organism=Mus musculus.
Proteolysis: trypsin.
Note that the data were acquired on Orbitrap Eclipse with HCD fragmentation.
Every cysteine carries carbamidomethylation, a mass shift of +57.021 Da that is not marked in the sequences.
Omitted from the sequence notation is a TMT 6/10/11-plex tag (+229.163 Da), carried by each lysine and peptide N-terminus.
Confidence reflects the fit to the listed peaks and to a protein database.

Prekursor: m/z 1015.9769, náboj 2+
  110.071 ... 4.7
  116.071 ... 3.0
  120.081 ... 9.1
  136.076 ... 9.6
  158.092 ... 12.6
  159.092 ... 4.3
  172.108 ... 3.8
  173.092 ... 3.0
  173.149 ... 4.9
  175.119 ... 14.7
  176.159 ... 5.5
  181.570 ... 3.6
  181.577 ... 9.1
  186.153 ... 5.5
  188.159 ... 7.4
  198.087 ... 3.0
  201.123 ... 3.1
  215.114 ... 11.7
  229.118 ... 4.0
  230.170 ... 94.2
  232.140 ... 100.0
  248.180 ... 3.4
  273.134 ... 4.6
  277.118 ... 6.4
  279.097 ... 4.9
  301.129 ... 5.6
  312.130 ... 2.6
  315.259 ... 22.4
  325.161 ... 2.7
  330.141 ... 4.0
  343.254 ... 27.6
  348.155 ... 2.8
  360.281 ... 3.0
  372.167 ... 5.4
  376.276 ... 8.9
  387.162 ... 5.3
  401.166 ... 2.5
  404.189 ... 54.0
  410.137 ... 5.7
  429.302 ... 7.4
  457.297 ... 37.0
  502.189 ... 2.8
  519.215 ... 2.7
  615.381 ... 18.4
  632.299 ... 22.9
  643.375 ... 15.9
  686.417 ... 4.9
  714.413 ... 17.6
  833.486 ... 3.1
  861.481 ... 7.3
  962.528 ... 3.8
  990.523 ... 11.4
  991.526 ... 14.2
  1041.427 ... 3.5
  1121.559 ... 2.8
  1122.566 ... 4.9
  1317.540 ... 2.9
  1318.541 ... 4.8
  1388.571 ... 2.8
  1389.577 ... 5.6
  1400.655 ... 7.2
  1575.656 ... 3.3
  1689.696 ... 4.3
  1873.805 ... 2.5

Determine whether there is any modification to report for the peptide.
Nope.

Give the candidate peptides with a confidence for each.
LNWAFEMYDLDGDGR (confidence 0.99)

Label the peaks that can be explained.
- 120.081: imm. F
- 136.076: imm. Y
- 158.092: y1-17
- 159.092: imm. W
- 175.119: y1
- 201.123: internal DL-28
- 215.114: y2-17
- 229.118: internal DL
- 230.170: cleaved tag
- 232.140: y2
- 273.134: internal NW-28
- 277.118: internal FE
- 279.097: internal YD
- 301.129: internal NW
- 315.259: a1
- 330.141: y3-17
- 343.254: b1
- 348.155: internal AFE
- 372.167: internal NWA
- 387.162: y4-17
- 401.166: internal DLDG
- 404.189: y4
- 410.137: internal MYD
- 429.302: a2
- 457.297: b2
- 502.189: y5-17
- 519.215: y5
- 615.381: a3
- 632.299: y6
- 643.375: b3
- 686.417: a4
- 714.413: b4
- 833.486: a5
- 861.481: b5
- 962.528: a6
- 990.523: b6
- 991.526: b6 M+1
- 1041.427: y9
- 1121.559: b7
- 1317.540: y11
- 1388.571: y12

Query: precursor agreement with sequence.
Error -0.7 ppm vs. calculated m/z 1015.9776.

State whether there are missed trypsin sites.
Zero missed sites.

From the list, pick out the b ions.
b1, b2, b3, b4, b5, b6 and b7.